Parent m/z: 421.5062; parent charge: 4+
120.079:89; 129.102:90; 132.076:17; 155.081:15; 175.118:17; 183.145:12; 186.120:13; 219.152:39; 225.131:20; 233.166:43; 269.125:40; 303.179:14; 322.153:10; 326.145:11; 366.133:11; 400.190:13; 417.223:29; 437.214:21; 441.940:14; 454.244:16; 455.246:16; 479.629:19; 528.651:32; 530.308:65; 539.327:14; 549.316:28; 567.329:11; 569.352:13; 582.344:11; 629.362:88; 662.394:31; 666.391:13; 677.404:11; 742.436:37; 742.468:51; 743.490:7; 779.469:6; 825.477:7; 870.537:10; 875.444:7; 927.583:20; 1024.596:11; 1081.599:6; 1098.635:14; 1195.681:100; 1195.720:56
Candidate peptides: {"VFIKPGNGKIVINQR": "very high, 99%"}
Mods: none | Monoisotopic mass: 1681.9992 Da | Precursor error: -2.1 ppm | Source protein: Small ribosomal subunit protein uS9 (rpsI, P0A7X5) | Species: Escherichia coli | Neutral mass: 1681.996 Da | Stretches of unproven order: G6-N7
Peaks accounted for:
120.079:89 <imm F>; 129.102:90 <unassigned>; 132.076:17 <unassigned>; 155.081:15 <internal PG>; 175.118:17 <y1>; 183.145:12 <unassigned>; 186.120:13 <unassigned>; 219.152:39 <a2>; 225.131:20 <unassigned>; 233.166:43 <unassigned>; 269.125:40 <internal PGN>; 303.179:14 <y2>; 322.153:10 <unassigned>; 326.145:11 <internal PGNG>; 366.133:11 <unassigned>; 400.190:13 <y3-NH3>; 417.223:29 <y3>; 437.214:21 <unassigned>; 441.940:14 <y12³⁺>; 454.244:16 <internal PGNGK>; 455.246:16 <unassigned>; 479.629:19 <y13³⁺>; 528.651:32 <y14³⁺>; 530.308:65 <y4>; 539.327:14 <unassigned>; 549.316:28 <unassigned>; 567.329:11 <internal PGNGKI>; 569.352:13 <unassigned>; 582.344:11 <unassigned>; 629.362:88 <y5>; 662.394:31 <y12²⁺>; 666.391:13 <unassigned>; 677.404:11 <unassigned>; 742.436:37 <unassigned>; 742.468:51 <y6>; 743.490:7 <unassigned>; 779.469:6 <unassigned>; 825.477:7 <unassigned>; 870.537:10 <y7>; 875.444:7 <unassigned>; 927.583:20 <y8>; 1024.596:11 <y9-NH3>; 1081.599:6 <y10-NH3>; 1098.635:14 <y10>; 1195.681:100 <y11>; 1195.720:56 <unassigned>

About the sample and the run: The digest was prepared with trypsin. Mass spectrometer: TripleTOF 5600.